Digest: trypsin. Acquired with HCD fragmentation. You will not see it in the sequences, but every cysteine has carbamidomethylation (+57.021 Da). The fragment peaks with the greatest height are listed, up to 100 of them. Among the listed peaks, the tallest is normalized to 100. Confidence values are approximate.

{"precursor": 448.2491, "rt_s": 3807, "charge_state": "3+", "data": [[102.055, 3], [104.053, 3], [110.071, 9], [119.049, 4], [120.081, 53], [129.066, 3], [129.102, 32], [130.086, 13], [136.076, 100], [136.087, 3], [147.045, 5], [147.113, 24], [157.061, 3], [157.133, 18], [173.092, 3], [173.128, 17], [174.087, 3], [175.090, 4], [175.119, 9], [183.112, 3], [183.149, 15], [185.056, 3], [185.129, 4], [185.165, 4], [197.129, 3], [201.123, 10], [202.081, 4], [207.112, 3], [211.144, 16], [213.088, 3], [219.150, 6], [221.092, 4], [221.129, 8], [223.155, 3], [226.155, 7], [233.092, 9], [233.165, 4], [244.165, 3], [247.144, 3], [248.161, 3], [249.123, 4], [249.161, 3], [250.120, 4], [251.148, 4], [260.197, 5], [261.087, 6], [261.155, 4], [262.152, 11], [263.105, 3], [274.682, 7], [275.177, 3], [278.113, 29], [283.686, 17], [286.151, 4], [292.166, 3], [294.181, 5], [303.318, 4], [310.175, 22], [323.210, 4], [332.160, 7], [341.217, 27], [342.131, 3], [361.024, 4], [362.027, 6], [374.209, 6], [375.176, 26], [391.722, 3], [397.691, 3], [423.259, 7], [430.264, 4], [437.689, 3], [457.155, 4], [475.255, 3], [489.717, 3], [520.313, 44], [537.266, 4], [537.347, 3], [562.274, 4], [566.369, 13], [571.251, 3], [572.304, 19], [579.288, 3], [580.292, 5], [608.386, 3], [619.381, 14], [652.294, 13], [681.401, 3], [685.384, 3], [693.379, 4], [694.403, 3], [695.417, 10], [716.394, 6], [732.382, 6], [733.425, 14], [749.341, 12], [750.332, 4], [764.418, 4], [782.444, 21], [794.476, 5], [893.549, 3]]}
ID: NSTFVLDPKPPK - 99%
Mods: none
Formula: C62H99N15O18
Theoretical neutral mass: 1341.7293 Da
Explained intensity: 23%
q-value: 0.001
Precursor neutral mass: 1341.725 Da
Order taken from the database: N1-S2, T3-F4, L6-D7, P8-K9
What each peak is: 120.081 = imm(F), 129.102 = y1-18, 130.086 = y1-17, 147.113 = y1, 174.087 = a2, 185.056 = b2-17, 202.081 = b2, 226.155 = y2-18, 244.165 = y2, 283.686 = y5^2, 323.210 = y3-18, 341.217 = y3, 566.369 = y5, 794.476 = y7, 893.549 = y8